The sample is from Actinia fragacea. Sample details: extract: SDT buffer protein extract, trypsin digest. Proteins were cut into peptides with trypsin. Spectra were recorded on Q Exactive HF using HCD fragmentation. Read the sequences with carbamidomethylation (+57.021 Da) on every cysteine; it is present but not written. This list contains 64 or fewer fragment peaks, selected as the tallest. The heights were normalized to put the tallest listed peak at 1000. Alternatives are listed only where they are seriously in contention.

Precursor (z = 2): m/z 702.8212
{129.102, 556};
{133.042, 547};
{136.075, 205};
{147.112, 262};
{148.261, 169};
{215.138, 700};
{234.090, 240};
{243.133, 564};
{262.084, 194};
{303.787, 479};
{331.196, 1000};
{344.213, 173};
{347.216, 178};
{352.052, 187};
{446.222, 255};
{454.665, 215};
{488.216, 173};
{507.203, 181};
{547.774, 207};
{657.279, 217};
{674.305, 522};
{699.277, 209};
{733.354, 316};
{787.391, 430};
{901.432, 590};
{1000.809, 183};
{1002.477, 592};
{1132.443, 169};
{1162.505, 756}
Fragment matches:
147.11 y1 +K
331.20 y3 +PS
446.22 y4 +D
674.31 y6 +NN
787.39 y7 +L
901.43 y8 +N
1002.48 y9 +T
1162.51 y10 +C
243.13 b2 +LE
129.10 y1-H2O
657.28 y6-NH3
215.14 a2
234.09 CT-CO internal
262.08 CT internal
133.04 imm(C(cam))
Best match: LECTNLNNDPSK (secure)
PTMs: only the fixed ones
Elemental formula: C56H93N17O23S
Calculated mass: 1403.6351 Da
Intensity explained: 71%
Bonds covered: 8 of 11
Specificity: one end was not made by the enzyme